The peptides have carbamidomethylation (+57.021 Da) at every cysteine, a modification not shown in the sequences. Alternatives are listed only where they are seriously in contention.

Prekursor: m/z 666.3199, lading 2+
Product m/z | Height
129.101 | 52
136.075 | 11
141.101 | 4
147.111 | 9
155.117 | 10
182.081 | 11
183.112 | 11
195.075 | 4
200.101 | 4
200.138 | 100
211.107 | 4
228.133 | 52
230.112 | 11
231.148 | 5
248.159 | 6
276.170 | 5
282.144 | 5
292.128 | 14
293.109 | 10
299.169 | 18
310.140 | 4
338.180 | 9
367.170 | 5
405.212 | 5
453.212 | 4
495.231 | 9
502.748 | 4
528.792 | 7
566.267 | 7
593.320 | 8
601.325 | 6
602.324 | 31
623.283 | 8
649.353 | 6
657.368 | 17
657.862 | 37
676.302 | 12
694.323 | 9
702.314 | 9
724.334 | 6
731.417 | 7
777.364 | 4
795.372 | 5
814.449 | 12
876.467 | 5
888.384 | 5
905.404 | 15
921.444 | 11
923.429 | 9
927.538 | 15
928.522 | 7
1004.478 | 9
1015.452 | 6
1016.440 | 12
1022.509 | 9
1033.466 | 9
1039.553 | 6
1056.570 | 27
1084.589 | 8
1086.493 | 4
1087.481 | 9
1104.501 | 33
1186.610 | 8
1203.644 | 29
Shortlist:
- NLAQTQHGATQY (very strong, 99%)
Modified residues: none
Chemical formula: C56H86N18O20
Calculated mass: 1330.6266 Da
Precursor mass error: -1.0 ppm
Bond coverage: 7 of 11
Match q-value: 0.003
Protein match: T-complex protein 1 subunit delta (cct-4, P47208)
Protein positions: 438-449
Species: Caenorhabditis elegans
Specificity: one end was not made by the enzyme
Marked peaks: 182.08 y1 +Y, 310.14 y2 +Q, 676.30 y6, 905.40 y8 +TQ, 453.21 y8 2+, 1033.47 y9 +Q, 1104.50 y10 +A, 228.13 b2 +NL, 299.17 b3 +A, 921.44 b9, 1022.51 b10 +T, 292.13 y2-H2O, 293.11 y2-NH3, 888.38 y8-NH3, 1015.45 y9-H2O, 1016.44 y9-NH3, 1086.49 y10-H2O, 1087.48 y10-NH3, 211.11 b2-NH3, 282.14 b3-NH3, 1004.48 b10-H2O, 502.75 b10-H2O 2+, 200.14 a2, 200.10 int. AQ, 230.11 int. QT, 367.17 int. TQH, 495.23 int. QTQH, 136.08 imm Y

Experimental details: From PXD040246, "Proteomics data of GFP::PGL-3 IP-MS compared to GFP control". In terms of species, the sample is from Caenorhabditis elegans. The sample: material: embryos; treatment: heat stress (26 °C); extract: GFP-Trap immunoprecipitation. enzyme=trypsin. Which instrument and fragmentation? Orbitrap Exploris 480 and HCD.